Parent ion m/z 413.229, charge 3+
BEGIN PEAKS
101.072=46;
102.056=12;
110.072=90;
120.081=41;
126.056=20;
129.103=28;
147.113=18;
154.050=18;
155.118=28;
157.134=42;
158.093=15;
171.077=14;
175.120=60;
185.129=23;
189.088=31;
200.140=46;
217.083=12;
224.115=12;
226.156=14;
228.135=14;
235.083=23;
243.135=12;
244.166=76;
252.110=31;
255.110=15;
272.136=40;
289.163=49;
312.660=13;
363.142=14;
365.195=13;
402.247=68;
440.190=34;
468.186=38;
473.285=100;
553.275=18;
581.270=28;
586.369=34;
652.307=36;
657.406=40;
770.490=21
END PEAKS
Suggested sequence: SENHLALALNR 99%
Calculated mass: 1236.6575 Da; Bonds covered: 8 of 10; Protein match: Albumin (ALB, P35747); Position in protein: 472-482; Species: Equus caballus; Neutral mass: 1236.665 Da; Cleavage: one end was not made by the enzyme; Residues whose order the peaks leave open: S1-E2, N3-H4
Labelled peaks:
- 473.285: y4
- 110.072: immonium H
- 402.247: y3
- 175.120: y1
- 289.163: y2
- 200.140: LN-CO internal
- 157.134: LA-CO internal
- 657.406: y6
- 272.136: y2-NH3
- 468.186: b4
- 652.307: b6
- 586.369: y5
- 440.190: a4
- 189.088: a2
- 252.110: NH internal
- 581.270: b5
- 185.129: LA internal
- 770.490: y7
- 553.275: a5
- 158.093: y1-NH3
- 228.135: LN internal
- 365.195: NHL internal
- 224.115: NH-CO internal
- 102.056: immonium E
- 217.083: b2

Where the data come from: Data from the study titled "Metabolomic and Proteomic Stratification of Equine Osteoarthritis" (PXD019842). Sample: Equus caballus. Recorded for this sample: material: synovial fluid; extract: native (no depletion). The protease here was trypsin. Instrument for these spectra: Q Exactive.